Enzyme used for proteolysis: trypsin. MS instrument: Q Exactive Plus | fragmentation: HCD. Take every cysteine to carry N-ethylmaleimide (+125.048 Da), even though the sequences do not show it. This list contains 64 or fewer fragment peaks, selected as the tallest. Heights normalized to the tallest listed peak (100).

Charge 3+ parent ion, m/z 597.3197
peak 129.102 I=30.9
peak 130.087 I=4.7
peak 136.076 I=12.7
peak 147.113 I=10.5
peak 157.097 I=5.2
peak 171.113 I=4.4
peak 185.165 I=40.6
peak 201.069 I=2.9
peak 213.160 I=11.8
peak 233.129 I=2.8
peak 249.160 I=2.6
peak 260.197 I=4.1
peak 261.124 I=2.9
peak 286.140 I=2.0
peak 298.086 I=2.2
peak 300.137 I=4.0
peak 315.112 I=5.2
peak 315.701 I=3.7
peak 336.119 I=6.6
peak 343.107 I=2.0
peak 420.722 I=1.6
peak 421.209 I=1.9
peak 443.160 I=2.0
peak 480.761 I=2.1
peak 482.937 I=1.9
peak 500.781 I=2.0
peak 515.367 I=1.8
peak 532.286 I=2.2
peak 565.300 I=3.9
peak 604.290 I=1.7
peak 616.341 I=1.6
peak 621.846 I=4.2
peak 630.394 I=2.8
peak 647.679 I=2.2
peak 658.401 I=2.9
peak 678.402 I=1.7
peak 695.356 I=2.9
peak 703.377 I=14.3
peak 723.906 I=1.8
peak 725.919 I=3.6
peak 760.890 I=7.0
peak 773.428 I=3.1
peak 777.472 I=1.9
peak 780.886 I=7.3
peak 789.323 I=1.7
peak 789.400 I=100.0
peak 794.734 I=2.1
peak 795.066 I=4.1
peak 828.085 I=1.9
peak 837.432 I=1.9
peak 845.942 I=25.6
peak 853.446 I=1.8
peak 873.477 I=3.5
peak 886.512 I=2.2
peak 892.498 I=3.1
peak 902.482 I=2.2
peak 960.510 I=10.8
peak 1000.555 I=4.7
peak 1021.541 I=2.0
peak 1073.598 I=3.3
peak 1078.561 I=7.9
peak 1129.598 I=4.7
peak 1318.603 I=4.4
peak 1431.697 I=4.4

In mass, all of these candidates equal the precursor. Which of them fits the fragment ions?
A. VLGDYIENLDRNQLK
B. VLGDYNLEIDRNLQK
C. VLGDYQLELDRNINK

Answer: A
Counting the matched b and y ions gives 15 for A, 10 for B and 7 for C.

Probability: 99%
Fragment ions: 789.400 y13++ | 185.165 a2 | 129.102 y1-H2O | 845.942 y14++ | 703.377 y11++ | 136.076 imm(Y) | 213.160 b2 | 147.113 y1 | 780.886 y13-NH3++ | 760.890 y12++ | 336.119 internal GDY | 130.087 y1-NH3 | 1129.598 y9 | 1000.555 y8 | 171.113 internal LG | 621.846 y10++ | 260.197 y2 | 565.300 y9++ | 773.428 y6 | 658.401 y5 | 886.512 y7 | 286.140 internal LGD | 500.781 y8++ | 837.432 y14-NH3++
Further peaks fit a co-eluting peptide: GVNCVDYYHGGDKPYLISGADDRLVK (5+), giving 157.097 b2 | 515.367 y4 | 630.394 y5 | 873.477 y8 | 960.510 y9 | 1073.598 y10